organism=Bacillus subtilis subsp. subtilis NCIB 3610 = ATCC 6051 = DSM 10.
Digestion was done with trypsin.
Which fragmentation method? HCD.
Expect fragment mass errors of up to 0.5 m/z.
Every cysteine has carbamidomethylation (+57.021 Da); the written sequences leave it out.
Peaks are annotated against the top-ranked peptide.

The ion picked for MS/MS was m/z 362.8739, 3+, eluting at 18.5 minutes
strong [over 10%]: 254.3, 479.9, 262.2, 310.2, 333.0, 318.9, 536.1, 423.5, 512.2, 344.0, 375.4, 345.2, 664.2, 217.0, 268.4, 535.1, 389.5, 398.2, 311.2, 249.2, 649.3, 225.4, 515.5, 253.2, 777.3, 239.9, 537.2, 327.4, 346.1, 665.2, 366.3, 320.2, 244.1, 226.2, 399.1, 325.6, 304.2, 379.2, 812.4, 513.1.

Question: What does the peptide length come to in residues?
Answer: 9 residues in total.

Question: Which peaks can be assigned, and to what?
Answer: {"y2": 310.2, "y6(2+)": 423.5, "y7(2+)": 479.9, "y7(3+)": 320.2, "y8(2+)": 515.5, "y8(3+)": 344.0, "b4": 398.2, "b5": 535.1, "b5(2+)": 268.4, "b6": 664.2, "b6(2+)": 333.0, "b7": 777.3, "b7(2+)": 389.5, "b6 13C": 665.2}

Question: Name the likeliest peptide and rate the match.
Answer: {"GAIRHEIYK": "almost certain"}

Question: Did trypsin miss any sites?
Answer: Count: 1. Location: after R4.

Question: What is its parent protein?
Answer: Uncharacterized protein YjcN (yjcN, O31636), residues 37 to 45.